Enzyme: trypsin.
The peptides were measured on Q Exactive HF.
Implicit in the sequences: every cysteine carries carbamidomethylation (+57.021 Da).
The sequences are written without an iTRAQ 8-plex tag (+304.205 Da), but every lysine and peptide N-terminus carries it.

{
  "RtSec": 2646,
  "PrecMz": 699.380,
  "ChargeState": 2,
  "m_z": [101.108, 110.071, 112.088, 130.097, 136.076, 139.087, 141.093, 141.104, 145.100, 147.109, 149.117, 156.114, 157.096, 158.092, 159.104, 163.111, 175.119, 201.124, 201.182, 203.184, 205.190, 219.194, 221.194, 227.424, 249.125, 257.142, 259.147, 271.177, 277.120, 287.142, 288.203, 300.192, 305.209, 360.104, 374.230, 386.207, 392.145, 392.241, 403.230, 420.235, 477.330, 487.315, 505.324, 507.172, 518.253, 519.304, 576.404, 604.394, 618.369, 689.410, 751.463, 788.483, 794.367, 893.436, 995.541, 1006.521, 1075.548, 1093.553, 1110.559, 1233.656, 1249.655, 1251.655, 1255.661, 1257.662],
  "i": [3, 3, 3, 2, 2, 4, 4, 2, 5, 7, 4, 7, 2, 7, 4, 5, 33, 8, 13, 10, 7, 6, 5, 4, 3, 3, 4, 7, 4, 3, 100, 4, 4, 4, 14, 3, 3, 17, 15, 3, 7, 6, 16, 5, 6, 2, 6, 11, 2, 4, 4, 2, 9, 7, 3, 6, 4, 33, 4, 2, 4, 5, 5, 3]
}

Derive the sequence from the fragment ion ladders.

With m/z 699.380 and charge 2+, the precursor has a neutral mass of 1396.745 Da.

y-ion series, C-terminus onward, starting at 19.018 (water plus a proton):
y1 175.119: +156.101 = R
y2 288.203: +113.084 = L/I
y3 403.230: +115.027 = D
y4 518.253: +115.023 = D
y6 794.367: +276.114 = a gap that may be E + F (this step gives no order)
y7 893.436: +99.069 = V
y8 1006.521: +113.085 = L/I
Taking the last y ion from MH+ leaves 391.23 = S with the terminal +304.21

The b ions, taken from the N-terminus, build up from a proton (1.007):
b1 392.241: +391.234 = S with the terminal +304.21
b2 505.324: +113.083 = L/I
b3 604.394: +99.070 = V
b4 751.463: +147.069 = F
b6 995.541: +244.078 = a gap that may be D + E, or M(+15.99) + P (this step gives no order)
b7 1110.559: +115.018 = D
Last b ion to MH+ minus water: 269.18 = a gap that may be L/I + R (this step gives no order)

Given the precursor mass, the b ion at 751.463 and the y ion at 518.253 break bonds that are 129.04 apart: E

The spectrum matches SLVFEDDLR, whose calculated mass is 1396.750 Da. The masses do not tell L from I, so that choice is not read from the ladders.

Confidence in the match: confident, 99%
Ions assigned: 112.088 imm. R-NH3, 158.092 y1-NH3, 175.119 y1, 249.125 int FE-CO, 271.177 y2-NH3, 277.120 int FE, 288.203 y2, 360.104 int EDD, 386.207 y3-NH3, 392.145 int FED, 392.241 b1, 403.230 y3, 477.330 a2, 487.315 b2-H2O, 505.324 b2, 507.172 int FEDD, 518.253 y4, 576.404 a3, 604.394 b3, 751.463 b4, 794.367 y6, 893.436 y7, 995.541 b6, 1006.521 y8, 1110.559 b7